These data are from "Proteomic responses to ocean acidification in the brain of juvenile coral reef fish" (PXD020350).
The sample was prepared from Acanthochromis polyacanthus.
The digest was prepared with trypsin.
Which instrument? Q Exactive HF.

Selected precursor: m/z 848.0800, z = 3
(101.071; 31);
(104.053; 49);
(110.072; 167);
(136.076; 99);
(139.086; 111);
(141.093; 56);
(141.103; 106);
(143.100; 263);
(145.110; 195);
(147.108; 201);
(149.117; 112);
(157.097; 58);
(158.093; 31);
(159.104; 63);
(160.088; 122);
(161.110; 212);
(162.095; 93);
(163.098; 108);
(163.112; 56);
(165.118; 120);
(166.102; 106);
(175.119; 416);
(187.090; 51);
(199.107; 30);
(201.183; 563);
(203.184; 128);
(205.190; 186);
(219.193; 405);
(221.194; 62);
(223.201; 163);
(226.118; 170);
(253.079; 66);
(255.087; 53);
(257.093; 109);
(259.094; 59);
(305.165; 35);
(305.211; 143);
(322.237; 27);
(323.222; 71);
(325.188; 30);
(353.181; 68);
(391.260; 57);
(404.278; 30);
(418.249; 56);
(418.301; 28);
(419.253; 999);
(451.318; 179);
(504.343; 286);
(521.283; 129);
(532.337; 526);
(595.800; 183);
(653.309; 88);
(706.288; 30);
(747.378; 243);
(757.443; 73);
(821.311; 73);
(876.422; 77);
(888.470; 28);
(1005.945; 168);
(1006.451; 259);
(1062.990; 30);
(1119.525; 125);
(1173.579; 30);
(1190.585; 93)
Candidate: [+304.2054]-NIPQMSFDDTGREPEQAFR [confident]
Chemical formula: C102[13C]7H168N31[15N]O36S | Backbone bonds with an ion: 9 of 18 | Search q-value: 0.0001 | Source protein: PITH domain-containing protein 1 (A0A3Q1GCE1) | Location: 106-124 | Neutral mass: 2541.218 Da
Assigned peaks: y1 (175.119), y4 (521.283), y6 (747.378), y7 (876.422), y10 (1190.585), y10(2+) (595.800), y11(2+) (653.309), y17(2+) (1005.945), b1 (419.253), b2 (532.337), b4 (757.443), y1-NH3 (158.093), y2-NH3 (305.165), y10-NH3 (1173.579), a1 (391.260), a2 (504.343), int. PQMSFD (706.288), immonium Q (101.071), immonium M (104.053), intact tag (305.211), y17(2+) 13C (1006.451)